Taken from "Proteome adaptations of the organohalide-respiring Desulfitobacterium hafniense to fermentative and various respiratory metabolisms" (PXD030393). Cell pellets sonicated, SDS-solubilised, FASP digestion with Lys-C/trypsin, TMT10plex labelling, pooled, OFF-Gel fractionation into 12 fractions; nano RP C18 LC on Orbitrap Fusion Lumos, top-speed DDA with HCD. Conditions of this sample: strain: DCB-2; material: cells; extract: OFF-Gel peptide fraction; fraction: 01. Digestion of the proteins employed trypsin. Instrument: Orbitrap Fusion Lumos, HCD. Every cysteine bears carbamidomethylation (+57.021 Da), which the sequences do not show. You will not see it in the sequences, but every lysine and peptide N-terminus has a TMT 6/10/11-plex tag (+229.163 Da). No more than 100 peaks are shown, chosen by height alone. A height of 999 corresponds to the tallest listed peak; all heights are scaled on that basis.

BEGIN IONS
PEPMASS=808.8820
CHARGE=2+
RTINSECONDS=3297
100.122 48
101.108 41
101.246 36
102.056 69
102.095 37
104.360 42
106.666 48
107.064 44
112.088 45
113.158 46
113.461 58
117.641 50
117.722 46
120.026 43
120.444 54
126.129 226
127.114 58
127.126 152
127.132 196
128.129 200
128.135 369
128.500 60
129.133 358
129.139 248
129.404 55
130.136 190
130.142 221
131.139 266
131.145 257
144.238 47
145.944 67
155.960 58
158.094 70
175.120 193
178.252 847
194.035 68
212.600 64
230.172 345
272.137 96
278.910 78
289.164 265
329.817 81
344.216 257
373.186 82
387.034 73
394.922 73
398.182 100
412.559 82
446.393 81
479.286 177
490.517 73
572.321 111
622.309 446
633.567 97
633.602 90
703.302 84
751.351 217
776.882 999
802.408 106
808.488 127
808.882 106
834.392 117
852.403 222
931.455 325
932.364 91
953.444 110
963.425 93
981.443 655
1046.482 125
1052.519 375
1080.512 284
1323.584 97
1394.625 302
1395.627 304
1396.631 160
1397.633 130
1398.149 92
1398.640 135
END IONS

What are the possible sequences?
NYDETEVM(+15.99)TNR [confident, 99%]

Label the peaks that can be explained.
175.12 [y1 +R], 289.16 [y2 +N], 344.22 [b1 +N], 622.31 [b3 +YD], 751.35 [b4 +E], 852.40 [b5 +T], 981.44 [b6 +E], 1080.51 [b7 +V], 158.09 [y1-NH3], 272.14 [y2-NH3], 373.19 [y3-NH3], 572.32 [y5-CH4SO], 802.41 [y7-CH4SO], 931.46 [y8-CH4SO], 1046.48 [y9-CH4SO], 834.39 [b5-H2O], 963.43 [b6-H2O], 479.29 [a2], 953.44 [a6], 1052.52 [a7], 776.88 [p-CH4SO++], 808.88 [p++], 102.06 [imm. E], 112.09 [imm. R-NH3], 230.17 [intact tag], 126.13 [reporter], 127.13 [reporter], 127.13 [reporter], 128.13 [reporter], 128.14 [reporter], 129.13 [reporter], 129.14 [reporter], 130.14 [reporter], 130.14 [reporter], 131.14 [reporter], 131.15 [reporter]

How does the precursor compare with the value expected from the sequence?
theoretical_mz=808.8748; error=+8.9 ppm.